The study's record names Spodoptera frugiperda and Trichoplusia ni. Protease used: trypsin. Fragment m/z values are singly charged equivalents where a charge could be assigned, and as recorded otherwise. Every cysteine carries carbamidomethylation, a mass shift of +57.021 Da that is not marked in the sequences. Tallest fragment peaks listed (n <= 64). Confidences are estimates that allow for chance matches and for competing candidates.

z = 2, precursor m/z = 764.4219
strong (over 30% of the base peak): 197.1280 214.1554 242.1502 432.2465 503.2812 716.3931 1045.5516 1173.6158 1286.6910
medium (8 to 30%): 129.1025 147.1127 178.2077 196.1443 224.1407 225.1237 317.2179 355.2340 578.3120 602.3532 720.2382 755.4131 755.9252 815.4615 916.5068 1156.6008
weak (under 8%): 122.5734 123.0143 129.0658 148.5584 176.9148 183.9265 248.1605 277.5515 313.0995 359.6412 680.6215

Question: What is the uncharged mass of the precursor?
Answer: A neutral mass of 1526.829 Da follows from (m/z − 1.00728) × 2.

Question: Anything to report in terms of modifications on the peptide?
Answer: Yes, report deamidation on N11.

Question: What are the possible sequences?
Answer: {"QILQETVNVAN[Deamidated]GLK": "high"}

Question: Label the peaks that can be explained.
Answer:
y1-H2O: 129.1025
y1: 147.1127
a2: 214.1554
b2-H2O: 224.1407
b2-NH3: 225.1237
b2: 242.1502
y3: 317.2179
b3: 355.2340
y4: 432.2465
y5: 503.2812
y6: 602.3532
y7: 716.3931
p-H2O^2: 755.4131
y8: 815.4615
y9: 916.5068
y10: 1045.5516
y11: 1173.6158
y12: 1286.6910

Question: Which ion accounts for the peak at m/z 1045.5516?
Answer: The signal at m/z 1045.5516 corresponds to y10, namely the last 10 residues (ETVNVANGLK), charge 1+.

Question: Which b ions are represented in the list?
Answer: b2 and b3.

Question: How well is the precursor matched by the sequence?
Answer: Using the theoretical m/z of 764.4225, one obtains an error of -0.8 ppm.